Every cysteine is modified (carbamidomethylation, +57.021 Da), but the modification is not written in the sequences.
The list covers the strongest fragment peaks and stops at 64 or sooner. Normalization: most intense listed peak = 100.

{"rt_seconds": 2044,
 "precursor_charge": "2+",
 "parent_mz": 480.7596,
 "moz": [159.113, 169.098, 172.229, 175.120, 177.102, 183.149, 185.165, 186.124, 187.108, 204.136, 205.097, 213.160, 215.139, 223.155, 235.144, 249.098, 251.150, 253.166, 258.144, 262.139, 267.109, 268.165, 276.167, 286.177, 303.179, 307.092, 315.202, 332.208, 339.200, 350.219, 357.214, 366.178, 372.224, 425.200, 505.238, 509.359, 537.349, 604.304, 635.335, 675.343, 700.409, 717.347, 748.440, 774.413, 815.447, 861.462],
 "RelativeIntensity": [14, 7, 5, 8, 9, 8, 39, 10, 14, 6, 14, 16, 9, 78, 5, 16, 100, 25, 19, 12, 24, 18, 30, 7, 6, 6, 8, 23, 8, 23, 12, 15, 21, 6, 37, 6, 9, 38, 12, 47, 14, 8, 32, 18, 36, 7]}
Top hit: VSVAVGGDTR (confident)
Monoisotopic mass: 959.5036 Da; Intensity explained: 31%; Bond coverage: 6 of 9; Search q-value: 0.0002; Neutral mass: 959.505 Da
Annotated peaks:
y1 175.120
y2 276.167
y5 505.238
y6 604.304
y7 675.343
y8 774.413
b2 187.108
b3 286.177
b4 357.214
b2-H2O 169.098
b3-H2O 268.165
b4-H2O 339.200
a2 159.113
internal-SVA 258.144

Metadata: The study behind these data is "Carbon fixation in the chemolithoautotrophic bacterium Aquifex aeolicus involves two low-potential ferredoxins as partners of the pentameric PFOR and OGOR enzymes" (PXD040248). Organism: Aquifex aeolicus. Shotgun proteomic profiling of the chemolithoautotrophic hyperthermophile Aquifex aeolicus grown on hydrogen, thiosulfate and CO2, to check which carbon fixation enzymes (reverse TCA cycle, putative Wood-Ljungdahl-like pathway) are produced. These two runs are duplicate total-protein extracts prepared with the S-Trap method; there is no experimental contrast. Conditions of this sample: strain: VF5; material: cells; medium: SME mineral medium with H2/CO2 and thiosulfate; time: late exponential phase; extract: soluble fraction. The digest was prepared with trypsin. MS2 spectra: HCD, acquired on Q Exactive.